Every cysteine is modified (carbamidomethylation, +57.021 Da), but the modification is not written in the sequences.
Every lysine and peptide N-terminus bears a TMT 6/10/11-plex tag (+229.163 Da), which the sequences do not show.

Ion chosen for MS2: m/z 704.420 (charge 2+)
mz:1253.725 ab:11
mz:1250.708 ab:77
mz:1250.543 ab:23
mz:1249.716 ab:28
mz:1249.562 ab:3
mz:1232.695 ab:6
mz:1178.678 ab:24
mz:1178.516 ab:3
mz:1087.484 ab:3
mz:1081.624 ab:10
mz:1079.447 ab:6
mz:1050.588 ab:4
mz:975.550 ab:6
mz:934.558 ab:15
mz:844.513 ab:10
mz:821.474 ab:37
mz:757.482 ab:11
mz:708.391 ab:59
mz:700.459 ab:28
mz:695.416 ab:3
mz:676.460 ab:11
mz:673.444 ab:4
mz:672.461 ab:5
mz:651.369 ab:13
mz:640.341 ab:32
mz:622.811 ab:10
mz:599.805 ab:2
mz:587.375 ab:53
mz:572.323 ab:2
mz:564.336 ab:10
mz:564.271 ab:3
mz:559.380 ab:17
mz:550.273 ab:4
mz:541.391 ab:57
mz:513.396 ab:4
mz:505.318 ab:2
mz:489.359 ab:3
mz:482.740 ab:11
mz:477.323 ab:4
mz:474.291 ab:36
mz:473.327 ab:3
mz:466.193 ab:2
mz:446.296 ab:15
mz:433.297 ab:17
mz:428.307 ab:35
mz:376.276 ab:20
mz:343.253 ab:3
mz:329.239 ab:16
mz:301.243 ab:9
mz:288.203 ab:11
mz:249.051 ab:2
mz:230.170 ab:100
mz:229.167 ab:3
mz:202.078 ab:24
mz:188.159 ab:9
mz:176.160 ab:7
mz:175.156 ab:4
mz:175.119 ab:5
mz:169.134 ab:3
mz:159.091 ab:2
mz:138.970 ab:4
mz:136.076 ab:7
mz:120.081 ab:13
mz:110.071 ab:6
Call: PFLIGSMGK
How sure: 0.90
Elemental formula: C60[13C]8H112N12[15N]2O15S
Bond coverage: 8 of 8
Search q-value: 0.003
Protein match: Carboxypeptidase-like regulatory domain-containing protein (EU348_13725, A0A411DP94)
Location: 692-700
What each peak is:
120.081	imm F
230.170	whole tag
376.276	y(1)
433.297	y(2)
446.296	a(2)
474.291	b(2)
559.380	a(3)
564.336	y(3)
587.375	b(3)
651.369	y(4)
672.461	a(4)
695.416	parent-18(2+)
700.459	b(4)
708.391	y(5)
757.482	b(5)
821.474	y(6)
844.513	b(6)
934.558	y(7)
975.550	b(7)
1081.624	y(8)

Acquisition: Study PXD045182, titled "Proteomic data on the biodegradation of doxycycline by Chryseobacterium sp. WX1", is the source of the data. Species of origin: Chryseobacterium sp. P567. Recorded for this sample: strain: WX1; material: cells; time: 24 h; medium: doxycycline degradation medium. Protease: trypsin. Recorded with HCD fragmentation (instrument: Orbitrap Exploris 480).